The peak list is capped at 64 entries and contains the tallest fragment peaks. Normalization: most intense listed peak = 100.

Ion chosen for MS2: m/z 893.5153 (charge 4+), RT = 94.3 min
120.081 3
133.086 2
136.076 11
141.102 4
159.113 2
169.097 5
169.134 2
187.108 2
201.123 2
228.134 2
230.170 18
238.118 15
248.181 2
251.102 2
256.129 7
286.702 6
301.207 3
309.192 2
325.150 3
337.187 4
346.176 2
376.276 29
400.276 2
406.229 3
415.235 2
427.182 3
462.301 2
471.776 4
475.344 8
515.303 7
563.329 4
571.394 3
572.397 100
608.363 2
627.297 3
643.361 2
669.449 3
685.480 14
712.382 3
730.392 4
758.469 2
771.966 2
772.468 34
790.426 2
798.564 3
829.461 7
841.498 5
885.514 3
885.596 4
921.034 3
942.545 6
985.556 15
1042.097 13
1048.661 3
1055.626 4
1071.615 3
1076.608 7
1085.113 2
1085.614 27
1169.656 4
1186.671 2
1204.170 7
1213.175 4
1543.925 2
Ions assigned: 376.276 -> y1; 301.207 -> b1; 400.276 -> b2; 515.303 -> b3; 643.361 -> b4; 730.392 -> b5; 829.461 -> b6; 942.545 -> b7; 1055.626 -> b8; 1186.671 -> b9; 1543.925 -> b10; 772.468 -> b10^2; 885.514 -> b12^2; 921.034 -> b13^2; 985.556 -> b14^2; 1042.097 -> b15^2; 1085.614 -> b16^2; 1169.656 -> b18^2; 1213.175 -> b19^2; 608.363 -> y9-H2O^2; 712.382 -> b5-H2O; 1076.608 -> b16-H2O^2; 1204.170 -> b19-H2O^2; 141.102 -> int. PA-CO; 159.113 -> int. SV-CO; 169.097 -> int. PA; 187.108 -> int. SV; 201.123 -> int. LS; 228.134 -> int. NL; 238.118 -> int. SPA-H2O; 256.129 -> int. SPA; 427.182 -> int. PEAE; 627.297 -> int. PEAELS; 136.076 -> immonium Y; 230.170 -> intact tag
Leading candidate: (tmt)-AVDQSVLLMK(tmt)PEAELSPASVYNLLPAK(tmt)
Chance of being right: 99%
Competing matches: n/a
Elemental formula: C154[13C]12H275N34[15N]3O46S
Share of listed intensity explained: 57%
Protein: Alpha-2-macroglobulin (A2M, F6QAD8)
Protein positions: 601-627
Neutral mass: 3570.032 Da

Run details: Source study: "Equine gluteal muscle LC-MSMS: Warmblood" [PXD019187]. Origin (species): Equus caballus. Experimental condition: strain: Warmblood; material: gluteus medius muscle; mixed groups: myofibrillar myopathy and control horses in one TMT10 set; extract: RIPA buffer protein extract, tryptic peptides. The protease used was trypsin. MS/MS acquired on Q Exactive HF.